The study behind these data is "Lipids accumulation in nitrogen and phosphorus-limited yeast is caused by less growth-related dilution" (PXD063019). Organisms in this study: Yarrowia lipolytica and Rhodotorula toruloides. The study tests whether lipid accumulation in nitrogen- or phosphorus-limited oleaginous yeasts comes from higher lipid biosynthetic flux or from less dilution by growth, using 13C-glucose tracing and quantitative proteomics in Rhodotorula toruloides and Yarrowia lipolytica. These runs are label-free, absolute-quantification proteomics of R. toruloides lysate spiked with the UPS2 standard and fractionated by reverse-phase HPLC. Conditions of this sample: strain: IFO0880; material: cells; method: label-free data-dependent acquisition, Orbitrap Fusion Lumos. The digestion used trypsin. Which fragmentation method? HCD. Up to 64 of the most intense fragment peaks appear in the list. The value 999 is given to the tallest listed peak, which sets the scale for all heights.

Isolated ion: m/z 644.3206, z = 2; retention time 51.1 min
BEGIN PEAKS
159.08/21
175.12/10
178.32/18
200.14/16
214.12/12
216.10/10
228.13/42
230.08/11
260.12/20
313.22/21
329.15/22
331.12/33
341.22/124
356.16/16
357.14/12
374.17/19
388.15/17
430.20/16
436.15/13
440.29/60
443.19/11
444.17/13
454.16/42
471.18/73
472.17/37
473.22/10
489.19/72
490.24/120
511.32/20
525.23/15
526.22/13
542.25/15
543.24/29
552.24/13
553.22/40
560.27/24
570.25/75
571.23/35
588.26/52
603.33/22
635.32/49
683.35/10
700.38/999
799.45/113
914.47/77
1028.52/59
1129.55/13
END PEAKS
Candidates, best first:
1. TGTNDVPLPSMR | 0.99
Modifications: none
Chemical formula: C53H90N16O19S
Theoretical neutral mass: 1286.6289 Da
Bonds covered: 8 of 11
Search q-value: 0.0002
Precursor neutral mass: 1286.627 Da
Residues the ladder does not order: T1-G2, P9-M11
Assigned peaks:
BEGIN PEAKS
159.08/21 b2
175.12/10 y1
178.32/18 unassigned
200.14/16 unassigned
214.12/12 unassigned
216.10/10 int. TN
228.13/42 unassigned
230.08/11 int. ND
260.12/20 b3
313.22/21 unassigned
329.15/22 int. NDV
331.12/33 int. TND
341.22/124 unassigned
356.16/16 b4-H2O
357.14/12 b4-NH3
374.17/19 b4
388.15/17 int. GTND
430.20/16 int. TNDV
436.15/13 unassigned
440.29/60 unassigned
443.19/11 unassigned
444.17/13 unassigned
454.16/42 unassigned
471.18/73 b5-H2O
472.17/37 b5-NH3
473.22/10 y4-NH3
489.19/72 b5
490.24/120 y4
511.32/20 unassigned
525.23/15 unassigned
526.22/13 unassigned
542.25/15 unassigned
543.24/29 unassigned
552.24/13 unassigned
553.22/40 unassigned
560.27/24 a6
570.25/75 b6-H2O
571.23/35 b6-NH3
588.26/52 b6
603.33/22 y5
635.32/49 precursor-H2O(2+)
683.35/10 y6-NH3
700.38/999 y6
799.45/113 y7
914.47/77 y8
1028.52/59 y9
1129.55/13 unassigned
END PEAKS